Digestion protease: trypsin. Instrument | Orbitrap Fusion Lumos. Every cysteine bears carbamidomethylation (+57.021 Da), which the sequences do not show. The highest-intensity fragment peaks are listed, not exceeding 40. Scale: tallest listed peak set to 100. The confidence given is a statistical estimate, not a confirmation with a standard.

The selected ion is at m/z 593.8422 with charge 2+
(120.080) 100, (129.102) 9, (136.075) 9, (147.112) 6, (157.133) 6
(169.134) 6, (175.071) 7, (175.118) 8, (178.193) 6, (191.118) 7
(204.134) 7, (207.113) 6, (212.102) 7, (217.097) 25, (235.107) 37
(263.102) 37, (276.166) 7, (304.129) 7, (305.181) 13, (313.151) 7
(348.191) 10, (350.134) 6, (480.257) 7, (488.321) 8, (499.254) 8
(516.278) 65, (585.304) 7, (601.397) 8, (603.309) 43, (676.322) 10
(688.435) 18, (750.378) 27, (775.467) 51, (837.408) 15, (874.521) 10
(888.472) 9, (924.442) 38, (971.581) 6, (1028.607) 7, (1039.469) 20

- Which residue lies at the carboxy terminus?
  Arginine, R.

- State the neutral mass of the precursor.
  1185.670 Da [(m/z − 1.00728) × 2].

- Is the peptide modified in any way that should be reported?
  Modifications to report: none.

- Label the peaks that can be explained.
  [(175.118, "y1"), (276.166, "y2"), (488.321, "y4"), (601.397, "y5"), (688.435, "y6"), (775.467, "y7"), (874.521, "y8"), (971.581, "y9"), (1028.607, "y10"), (313.151, "b4"), (499.254, "b6")]

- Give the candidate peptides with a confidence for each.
  1. GTGPVSSILVTR (near certain)